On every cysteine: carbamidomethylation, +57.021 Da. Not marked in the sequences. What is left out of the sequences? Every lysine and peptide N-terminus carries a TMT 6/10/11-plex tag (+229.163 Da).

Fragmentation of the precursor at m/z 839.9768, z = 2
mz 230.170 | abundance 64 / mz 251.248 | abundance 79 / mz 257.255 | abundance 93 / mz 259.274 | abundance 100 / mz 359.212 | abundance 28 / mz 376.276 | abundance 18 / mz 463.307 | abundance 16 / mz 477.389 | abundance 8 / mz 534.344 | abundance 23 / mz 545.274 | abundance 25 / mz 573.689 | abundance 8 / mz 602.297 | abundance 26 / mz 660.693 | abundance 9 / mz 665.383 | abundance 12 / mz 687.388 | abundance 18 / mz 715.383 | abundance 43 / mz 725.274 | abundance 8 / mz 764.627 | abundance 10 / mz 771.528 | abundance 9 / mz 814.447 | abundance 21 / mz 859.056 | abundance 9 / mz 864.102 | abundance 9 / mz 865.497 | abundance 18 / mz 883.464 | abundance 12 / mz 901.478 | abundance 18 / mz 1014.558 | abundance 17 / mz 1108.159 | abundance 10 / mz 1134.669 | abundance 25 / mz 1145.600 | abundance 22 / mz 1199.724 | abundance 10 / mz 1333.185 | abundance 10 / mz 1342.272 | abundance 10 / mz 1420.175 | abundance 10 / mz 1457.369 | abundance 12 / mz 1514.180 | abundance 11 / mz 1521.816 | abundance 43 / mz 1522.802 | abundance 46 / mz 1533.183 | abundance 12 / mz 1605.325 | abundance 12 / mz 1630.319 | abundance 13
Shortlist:
* EADGIVSLMASK	0.99
PTMs: only the fixed ones
Intensity explained: 43%
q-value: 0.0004
Source protein: Protein disulfide-isomerase (MGAL_10B041861, A0A8B6G1S8)
Residues: 112-123
Order not fixed by the main ion series: A2-D3
Labelled peaks:
mz 230.170 | abundance 64 | annotation cleaved tag / mz 251.248 | abundance 79 | annotation ? / mz 257.255 | abundance 93 | annotation ? / mz 259.274 | abundance 100 | annotation ? / mz 359.212 | abundance 28 | annotation b(1) / mz 376.276 | abundance 18 | annotation y(1) / mz 463.307 | abundance 16 | annotation y(2) / mz 477.389 | abundance 8 | annotation ? / mz 534.344 | abundance 23 | annotation y(3) / mz 545.274 | abundance 25 | annotation b(3) / mz 573.689 | abundance 8 | annotation ? / mz 602.297 | abundance 26 | annotation b(4) / mz 660.693 | abundance 9 | annotation ? / mz 665.383 | abundance 12 | annotation y(4) / mz 687.388 | abundance 18 | annotation a(5) / mz 715.383 | abundance 43 | annotation b(5) / mz 725.274 | abundance 8 | annotation ? / mz 764.627 | abundance 10 | annotation ? / mz 771.528 | abundance 9 | annotation ? / mz 814.447 | abundance 21 | annotation b(6) / mz 859.056 | abundance 9 | annotation ? / mz 864.102 | abundance 9 | annotation ? / mz 865.497 | abundance 18 | annotation y(6) / mz 883.464 | abundance 12 | annotation b(7)-H2O / mz 901.478 | abundance 18 | annotation b(7) / mz 1014.558 | abundance 17 | annotation b(8) / mz 1108.159 | abundance 10 | annotation ? / mz 1134.669 | abundance 25 | annotation y(9) / mz 1145.600 | abundance 22 | annotation b(9) / mz 1199.724 | abundance 10 | annotation ? / mz 1333.185 | abundance 10 | annotation ? / mz 1342.272 | abundance 10 | annotation ? / mz 1420.175 | abundance 10 | annotation ? / mz 1457.369 | abundance 12 | annotation ? / mz 1514.180 | abundance 11 | annotation ? / mz 1521.816 | abundance 43 | annotation ? / mz 1522.802 | abundance 46 | annotation ? / mz 1533.183 | abundance 12 | annotation ? / mz 1605.325 | abundance 12 | annotation ? / mz 1630.319 | abundance 13 | annotation ?

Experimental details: Origin (species): Mytilus galloprovincialis. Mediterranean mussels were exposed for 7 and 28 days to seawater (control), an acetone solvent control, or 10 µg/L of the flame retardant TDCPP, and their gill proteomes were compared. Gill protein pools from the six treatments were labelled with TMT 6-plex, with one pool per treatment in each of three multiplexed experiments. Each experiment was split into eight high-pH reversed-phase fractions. Conditions of this sample: run type: fraction series; material: gills; mixed conditions: control, solvent control (acetone) and TDCPP 10 µg/L at 7 and 28 days; extract: high pH reversed-phase peptide fraction; fraction: fraction 5. Proteins were subjected to digestion with trypsin. Run on LTQ Orbitrap Elite.